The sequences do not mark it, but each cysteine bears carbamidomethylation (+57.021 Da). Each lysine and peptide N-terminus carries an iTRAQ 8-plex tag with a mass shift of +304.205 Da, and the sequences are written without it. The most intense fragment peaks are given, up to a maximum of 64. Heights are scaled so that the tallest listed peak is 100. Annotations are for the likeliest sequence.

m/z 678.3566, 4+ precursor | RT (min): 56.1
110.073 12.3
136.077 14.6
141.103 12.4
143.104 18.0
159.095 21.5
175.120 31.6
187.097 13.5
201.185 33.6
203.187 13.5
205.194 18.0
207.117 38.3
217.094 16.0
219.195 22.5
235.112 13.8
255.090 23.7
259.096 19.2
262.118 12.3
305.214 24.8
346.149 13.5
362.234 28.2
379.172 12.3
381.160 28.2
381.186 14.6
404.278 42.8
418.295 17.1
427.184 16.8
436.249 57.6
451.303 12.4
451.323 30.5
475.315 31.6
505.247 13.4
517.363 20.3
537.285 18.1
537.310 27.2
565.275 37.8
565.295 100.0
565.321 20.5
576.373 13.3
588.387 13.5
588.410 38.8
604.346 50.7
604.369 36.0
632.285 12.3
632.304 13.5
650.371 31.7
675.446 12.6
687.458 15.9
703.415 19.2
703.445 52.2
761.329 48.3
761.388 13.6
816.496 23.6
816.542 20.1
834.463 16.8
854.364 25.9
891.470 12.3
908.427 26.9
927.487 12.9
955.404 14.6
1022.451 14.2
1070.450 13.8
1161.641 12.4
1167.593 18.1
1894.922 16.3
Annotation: 451.32 is y1; 1894.92 is y14; 632.30 is y14+++; 362.23 is b1; 475.32 is b2; 604.37 is b3; 1161.64 is b8; 576.37 is a3; 110.07 is immonium H; 305.21 is whole tag
Putative peptide: GIEVIMDVVFNHTAEGNEK [0.90]
PTMs: only the fixed ones; Precursor error: -10.5 ppm; Matched intensity: 15%; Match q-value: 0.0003; Precursor neutral mass: 2709.397 Da; Order not shown by the fragments: V4-I5, M6-V8, V9-E18

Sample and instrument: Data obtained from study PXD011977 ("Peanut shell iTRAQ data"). The analysed material came from Arachis hypogaea. Recorded for this sample: run type: fraction series; material: shell; extract: high-pH reversed-phase peptide fraction; itraq channels: mixed treatment conditions. The digest was prepared with trypsin. Note that the instrument was TripleTOF 5600.